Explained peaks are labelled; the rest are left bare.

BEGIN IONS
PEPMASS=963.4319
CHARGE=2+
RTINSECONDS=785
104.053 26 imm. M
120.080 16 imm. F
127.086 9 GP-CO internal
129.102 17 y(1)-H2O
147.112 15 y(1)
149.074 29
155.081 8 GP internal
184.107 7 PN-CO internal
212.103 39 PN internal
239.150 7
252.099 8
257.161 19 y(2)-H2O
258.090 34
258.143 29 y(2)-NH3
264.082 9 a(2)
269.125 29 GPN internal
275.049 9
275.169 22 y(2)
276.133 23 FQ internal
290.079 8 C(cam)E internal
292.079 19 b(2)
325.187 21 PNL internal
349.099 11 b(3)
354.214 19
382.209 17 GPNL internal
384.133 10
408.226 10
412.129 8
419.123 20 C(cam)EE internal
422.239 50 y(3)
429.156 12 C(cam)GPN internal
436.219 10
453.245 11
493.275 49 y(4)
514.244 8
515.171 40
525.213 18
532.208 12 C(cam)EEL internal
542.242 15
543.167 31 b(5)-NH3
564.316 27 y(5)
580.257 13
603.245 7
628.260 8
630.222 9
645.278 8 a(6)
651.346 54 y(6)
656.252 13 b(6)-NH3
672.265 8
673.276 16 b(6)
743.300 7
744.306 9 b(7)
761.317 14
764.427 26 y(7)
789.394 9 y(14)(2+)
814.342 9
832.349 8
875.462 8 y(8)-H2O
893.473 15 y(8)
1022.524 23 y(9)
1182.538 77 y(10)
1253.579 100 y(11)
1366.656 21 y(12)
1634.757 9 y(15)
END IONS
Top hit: MC(cam)GPNLAC(cam)EELSAAFQK
Posterior probability: 99%
Modifications: carbamidomethylation on C2 and carbamidomethylation on C8; Elemental formula: C80H128N22O27S3; Calculated monoisotopic mass: 1924.8481 Da; Precursor mass error: +0.6 ppm; Intensity explained: 75%; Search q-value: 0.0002; Neutral mass: 1924.849 Da; Order taken from the database: M1-C2, P4-N5

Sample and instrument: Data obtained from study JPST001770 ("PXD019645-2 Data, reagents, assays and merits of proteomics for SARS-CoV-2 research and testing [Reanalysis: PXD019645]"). The digesting enzyme was trypsin. MS instrument: Orbitrap Fusion Lumos.